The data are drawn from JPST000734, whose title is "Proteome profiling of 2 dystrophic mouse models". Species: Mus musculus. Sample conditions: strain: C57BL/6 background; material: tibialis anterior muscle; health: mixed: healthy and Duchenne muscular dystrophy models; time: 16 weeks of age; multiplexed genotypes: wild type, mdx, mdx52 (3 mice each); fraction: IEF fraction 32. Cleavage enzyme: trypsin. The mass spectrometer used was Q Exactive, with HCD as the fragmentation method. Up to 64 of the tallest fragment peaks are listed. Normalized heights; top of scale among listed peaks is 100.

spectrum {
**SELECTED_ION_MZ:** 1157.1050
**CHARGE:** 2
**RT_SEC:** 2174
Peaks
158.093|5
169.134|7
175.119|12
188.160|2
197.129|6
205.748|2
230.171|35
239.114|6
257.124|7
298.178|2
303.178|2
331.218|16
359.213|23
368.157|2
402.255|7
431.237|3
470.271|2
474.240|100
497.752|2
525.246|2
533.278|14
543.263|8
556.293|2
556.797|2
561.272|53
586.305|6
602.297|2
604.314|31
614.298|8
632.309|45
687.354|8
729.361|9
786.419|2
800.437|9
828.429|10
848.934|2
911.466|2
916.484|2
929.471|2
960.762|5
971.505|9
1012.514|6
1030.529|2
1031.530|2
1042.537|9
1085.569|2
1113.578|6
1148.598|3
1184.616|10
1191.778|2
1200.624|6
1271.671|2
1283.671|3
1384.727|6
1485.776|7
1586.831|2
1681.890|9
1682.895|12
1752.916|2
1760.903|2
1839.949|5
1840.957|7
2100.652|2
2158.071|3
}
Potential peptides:
#1 (tmt)-EDSAPVTTVAAAGQVQQQQR (99%)
Mods: a TMT 6/10/11-plex tag on the N-terminus | Calculated monoisotopic mass: 2312.1923 Da | Matched intensity: 90% | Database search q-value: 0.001 | Protein's organism: Mus musculus
Matched peaks:
* 158.093 = y1-NH3
* 169.134 = PV-CO internal
* 175.119 = y1
* 197.129 = PV internal
* 230.171 = whole tag
* 257.124 = QQ internal
* 298.178 = PVT internal
* 303.178 = y2
* 331.218 = a1
* 359.213 = b1
* 431.237 = y3
* 474.240 = b2
* 533.278 = a3
* 543.263 = b3-H2O
* 561.272 = b3
* 604.314 = a4
* 614.298 = b4-H2O
* 632.309 = b4
* 687.354 = y5
* 729.361 = b5
* 786.419 = y6
* 800.437 = a6
* 828.429 = b6
* 911.466 = b7-H2O
* 929.471 = b7
* 971.505 = y8
* 1012.514 = b8-H2O
* 1030.529 = b8
* 1031.530 = b8 isotope
* 1042.537 = y9
* 1113.578 = y10
* 1148.598 = precursor-NH3++
* 1184.616 = y11
* 1200.624 = b10
* 1271.671 = b11
* 1283.671 = y12
* 1384.727 = y13
* 1485.776 = y14
* 1681.890 = y16
* 1682.895 = y16 isotope
* 1752.916 = y17
* 1839.949 = y18
* 1840.957 = y18 isotope